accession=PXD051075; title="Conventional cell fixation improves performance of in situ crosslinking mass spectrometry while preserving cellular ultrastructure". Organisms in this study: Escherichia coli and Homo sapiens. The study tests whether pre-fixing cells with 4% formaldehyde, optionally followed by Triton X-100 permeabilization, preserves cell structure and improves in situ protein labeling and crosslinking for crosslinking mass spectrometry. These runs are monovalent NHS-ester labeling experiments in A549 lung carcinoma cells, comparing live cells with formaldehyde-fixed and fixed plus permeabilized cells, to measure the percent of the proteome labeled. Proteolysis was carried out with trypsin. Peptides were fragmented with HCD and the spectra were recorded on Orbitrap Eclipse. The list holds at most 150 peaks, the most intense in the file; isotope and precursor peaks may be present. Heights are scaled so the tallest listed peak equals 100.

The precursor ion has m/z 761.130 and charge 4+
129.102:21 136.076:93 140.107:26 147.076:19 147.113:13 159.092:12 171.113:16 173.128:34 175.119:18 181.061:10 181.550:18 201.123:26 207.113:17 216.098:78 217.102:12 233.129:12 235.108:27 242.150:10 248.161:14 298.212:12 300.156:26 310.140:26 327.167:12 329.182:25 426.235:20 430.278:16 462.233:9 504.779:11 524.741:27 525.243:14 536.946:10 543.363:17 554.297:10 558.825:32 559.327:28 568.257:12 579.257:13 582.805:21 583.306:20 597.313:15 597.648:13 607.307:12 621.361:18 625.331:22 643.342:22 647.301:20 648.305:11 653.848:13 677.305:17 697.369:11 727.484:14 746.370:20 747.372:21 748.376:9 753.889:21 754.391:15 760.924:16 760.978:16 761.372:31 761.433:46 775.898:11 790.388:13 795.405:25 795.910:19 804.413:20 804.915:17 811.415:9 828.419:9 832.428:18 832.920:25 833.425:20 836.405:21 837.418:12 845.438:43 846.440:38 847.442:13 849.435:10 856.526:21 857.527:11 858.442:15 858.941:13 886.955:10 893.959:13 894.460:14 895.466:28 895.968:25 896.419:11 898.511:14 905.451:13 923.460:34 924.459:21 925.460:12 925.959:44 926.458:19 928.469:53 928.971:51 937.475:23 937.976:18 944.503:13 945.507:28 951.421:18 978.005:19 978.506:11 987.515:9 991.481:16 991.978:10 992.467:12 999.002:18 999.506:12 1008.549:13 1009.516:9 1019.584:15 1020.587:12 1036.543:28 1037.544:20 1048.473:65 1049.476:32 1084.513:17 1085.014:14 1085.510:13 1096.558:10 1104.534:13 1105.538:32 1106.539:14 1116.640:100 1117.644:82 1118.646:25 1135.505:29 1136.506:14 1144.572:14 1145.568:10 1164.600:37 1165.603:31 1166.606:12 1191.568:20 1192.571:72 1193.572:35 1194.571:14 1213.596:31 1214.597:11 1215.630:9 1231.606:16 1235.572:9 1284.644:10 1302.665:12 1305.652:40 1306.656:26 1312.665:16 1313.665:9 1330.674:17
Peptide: LK[Carbamidomethyl]TNHIGHTGYLNTVTVSPDGSLC[Carbamidomethyl]ASGGK
How sure: 0.25
Next best: LKTNH[Carbamidomethyl]IGHTGYLNTVTVSPDGSLC[Carbamidomethyl]ASGGK (0.05); LKTNHIGH[Carbamidomethyl]TGYLNTVTVSPDGSLC[Carbamidomethyl]ASGGK (0.05)
Localization is not certain.
Measured neutral mass: 3040.491 Da
Fragment matches (best match): 136.08 -> imm(Y); 216.10 -> ASG internal; 1048.47 -> y11; 845.44 -> b15-NH3++; 1049.48 -> y11 M+1; 1135.51 -> y12; 895.47 -> b16-H2O++; 524.74 -> y11++; 329.18 -> LNT internal; 895.97 -> b16-H2O++ M+1; 129.10 -> y1-H2O; 753.89 -> b13++; 804.41 -> b14++; 951.42 -> y10; 804.92 -> b14++ M+1; 754.39 -> b13++ M+1; 525.24 -> y11++ M+1; 1136.51 -> y12 M+1; 147.11 -> y1; 579.26 -> y6; 217.10 -> ASG internal M+1; 568.26 -> y12++